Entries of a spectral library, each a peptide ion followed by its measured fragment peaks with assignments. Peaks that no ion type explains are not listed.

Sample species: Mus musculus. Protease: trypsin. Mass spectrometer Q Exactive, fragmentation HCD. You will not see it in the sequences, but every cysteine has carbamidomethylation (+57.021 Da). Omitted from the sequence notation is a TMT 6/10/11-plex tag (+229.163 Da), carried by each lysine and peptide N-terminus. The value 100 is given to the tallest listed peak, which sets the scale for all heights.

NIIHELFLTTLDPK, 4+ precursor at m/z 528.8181
102.056, 2 Imm-E
110.072, 50 Imm-H
120.081, 16 Imm-F
185.092, 8 int TT-H2O
187.144, 13 int LT-CO
201.124, 2 int LD-CO
203.103, 2 int TT
215.139, 8 int LT
229.118, 3 int LD
230.170, 29 whole tag
233.165, 2 int LF-CO
237.168, 35 y2++
261.160, 3 int LF
267.109, 3 int HE
344.213, 6 b1
354.224, 44 b4++
359.249, 2 y1-NH3
376.276, 59 y1
418.745, 95 b5++
457.297, 14 b2
473.329, 100 y2
475.287, 61 b6++
548.821, 26 b7++
570.382, 38 b3
605.363, 5 b8++
646.882, 11 b9-H2O++
707.443, 12 b4
836.482, 8 b5
949.563, 3 b6
Confidence in the match: 0.99

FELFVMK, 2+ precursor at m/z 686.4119
104.053, 3 Imm-M
120.081, 33 Imm-F
230.170, 100 whole tag
243.134, 3 int EL
349.243, 13 a1
376.276, 50 y1
377.238, 24 b1
478.286, 14 a2
506.281, 44 b2
507.316, 31 y2
591.370, 6 a3
606.385, 17 y3
619.365, 35 b3
738.438, 6 a4
753.453, 15 y4
766.434, 31 b4
865.501, 15 b5
866.543, 11 y5
978.532, 3 b6-H2O
995.578, 9 y6
996.540, 3 b6
Confidence in the match: 0.99

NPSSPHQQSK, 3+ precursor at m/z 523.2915
110.072, 32 Imm-H
207.124, 14 int PH-CO
230.170, 100 whole tag
235.119, 13 int PH
316.219, 7 a1
344.213, 39 b1
351.211, 5 y4-H2O++
376.276, 28 y1
425.224, 6 b6++
428.747, 4 y5++
441.266, 4 b2
463.308, 43 y2
477.272, 6 y6++
489.253, 8 b7++
510.288, 7 b3-H2O
517.616, 6 precursor-NH3+++
517.951, 7 precursor-NH3+++ iso1
528.299, 12 b3
573.356, 6 y3-H2O
574.340, 7 y3-NH3
587.335, 19 a4
591.367, 39 y3
597.319, 36 b4-H2O
615.330, 91 b4
702.399, 16 y4-NH3
719.425, 31 y4
856.484, 6 y5
Confidence in the match: 0.99